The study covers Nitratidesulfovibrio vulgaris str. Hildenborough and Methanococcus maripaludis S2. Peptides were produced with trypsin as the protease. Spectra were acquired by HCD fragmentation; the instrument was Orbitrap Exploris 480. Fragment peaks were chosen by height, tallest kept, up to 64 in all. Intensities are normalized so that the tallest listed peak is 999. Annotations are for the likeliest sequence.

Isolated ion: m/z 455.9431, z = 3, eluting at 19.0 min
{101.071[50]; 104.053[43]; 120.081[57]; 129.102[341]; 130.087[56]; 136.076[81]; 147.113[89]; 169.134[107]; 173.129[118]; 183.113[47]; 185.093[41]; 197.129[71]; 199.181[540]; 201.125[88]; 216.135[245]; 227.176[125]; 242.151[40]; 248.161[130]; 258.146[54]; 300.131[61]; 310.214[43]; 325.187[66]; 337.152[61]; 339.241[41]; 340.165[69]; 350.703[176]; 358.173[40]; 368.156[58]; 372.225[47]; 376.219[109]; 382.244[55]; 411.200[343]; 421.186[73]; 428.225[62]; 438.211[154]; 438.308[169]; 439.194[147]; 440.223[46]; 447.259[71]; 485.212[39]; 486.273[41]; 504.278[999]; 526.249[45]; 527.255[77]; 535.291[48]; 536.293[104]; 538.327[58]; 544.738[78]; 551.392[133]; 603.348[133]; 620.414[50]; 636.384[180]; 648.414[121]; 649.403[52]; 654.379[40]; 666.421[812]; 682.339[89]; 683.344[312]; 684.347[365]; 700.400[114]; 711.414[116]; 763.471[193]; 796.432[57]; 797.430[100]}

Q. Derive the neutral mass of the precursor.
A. 1364.807 Da [(m/z − 1.00728) × 3].

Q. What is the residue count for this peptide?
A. 14 residues long.

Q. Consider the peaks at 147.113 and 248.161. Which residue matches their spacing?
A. The gap equals 101.048 and corresponds to threonine (T), which has a residue mass of 101.048.

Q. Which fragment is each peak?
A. 147.113 = y1, 248.161 = y2, 376.219 = y4, 447.259 = y5, 504.278 = y6, 603.348 = y7, 700.400 = y8, 350.703 = y8(2+), 339.241 = b3, 438.308 = b4, 551.392 = b5, 666.421 = b6, 763.471 = b7, 382.244 = b7(2+), 129.102 = y1-H2O, 130.087 = y1-NH3, 486.273 = y6-H2O, 648.414 = b6-H2O, 169.134 = int PV-CO, 197.129 = int PV, 310.214 = int PIV, 325.187 = int PVGA, 538.327 = int PIVLD

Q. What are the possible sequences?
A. KPIVLDPVGAGATK (confidence 99%)

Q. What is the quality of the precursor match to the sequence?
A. The theoretical value, m/z 455.9415, yields a relative error of +3.5 ppm.

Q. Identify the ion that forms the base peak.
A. The ion y6 gives the peak at m/z 504.278; it corresponds to the last 6 residues (GAGATK), charge 1+.

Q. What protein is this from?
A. Hydroxyethylthiazole kinase (thiM, Q6LY53, Methanococcus maripaludis), residues 87 to 100.

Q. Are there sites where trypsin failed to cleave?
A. None were missed.